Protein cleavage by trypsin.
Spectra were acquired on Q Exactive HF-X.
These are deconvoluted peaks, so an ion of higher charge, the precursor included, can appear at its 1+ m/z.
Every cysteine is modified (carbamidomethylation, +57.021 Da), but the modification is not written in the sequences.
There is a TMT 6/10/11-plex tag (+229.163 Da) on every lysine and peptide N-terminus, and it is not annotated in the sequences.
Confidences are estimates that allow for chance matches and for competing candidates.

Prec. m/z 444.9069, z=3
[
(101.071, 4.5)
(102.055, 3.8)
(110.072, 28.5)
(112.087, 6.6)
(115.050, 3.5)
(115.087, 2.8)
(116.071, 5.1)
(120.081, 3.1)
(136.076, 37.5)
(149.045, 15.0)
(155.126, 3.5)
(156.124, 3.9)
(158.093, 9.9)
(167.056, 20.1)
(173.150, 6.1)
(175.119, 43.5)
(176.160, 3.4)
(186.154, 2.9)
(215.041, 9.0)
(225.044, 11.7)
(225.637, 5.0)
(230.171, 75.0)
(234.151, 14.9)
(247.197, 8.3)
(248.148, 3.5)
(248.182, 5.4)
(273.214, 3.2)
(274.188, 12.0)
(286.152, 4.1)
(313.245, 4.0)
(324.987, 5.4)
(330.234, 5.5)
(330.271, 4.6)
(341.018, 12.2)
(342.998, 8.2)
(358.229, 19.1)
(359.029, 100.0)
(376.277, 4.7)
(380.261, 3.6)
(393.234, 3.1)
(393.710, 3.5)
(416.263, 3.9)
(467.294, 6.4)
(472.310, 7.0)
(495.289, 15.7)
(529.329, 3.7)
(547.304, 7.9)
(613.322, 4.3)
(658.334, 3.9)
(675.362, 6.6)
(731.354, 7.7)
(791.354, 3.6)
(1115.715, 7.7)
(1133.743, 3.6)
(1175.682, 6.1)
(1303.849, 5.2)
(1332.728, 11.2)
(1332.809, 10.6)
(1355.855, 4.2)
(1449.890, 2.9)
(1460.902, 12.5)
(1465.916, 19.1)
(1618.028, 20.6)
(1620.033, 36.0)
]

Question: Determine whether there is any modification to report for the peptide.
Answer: No modification to report.

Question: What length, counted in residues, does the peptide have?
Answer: The peptide is 8 residues long.

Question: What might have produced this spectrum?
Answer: QHYQMIQR
Assignment confidence: 99%

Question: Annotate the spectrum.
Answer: 175.12 y1 | 416.26 y3 | 547.30 y4 | 675.36 y5 | 358.23 b1 | 495.29 b2 | 248.15 b2(2+) | 393.71 b4(2+) | 158.09 y1-NH3 | 286.15 y2-NH3 | 658.33 y5-NH3 | 330.23 a1 | 467.29 a2 | 101.07 Imm-Q | 110.07 Imm-H | 112.09 Imm-R-NH3 | 136.08 Imm-Y | 230.17 cleaved tag

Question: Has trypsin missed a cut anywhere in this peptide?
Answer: Missed cleavages: none.

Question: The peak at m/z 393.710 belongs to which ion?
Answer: At m/z 393.710: b4(2+), corresponding to the first 4 residues (QHYQ), charge 2+.

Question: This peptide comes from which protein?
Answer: Diacylglycerol kinase zeta (DGKZ, Q13574), residues 914 to 921.

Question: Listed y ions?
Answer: y1, y3, y4 and y5.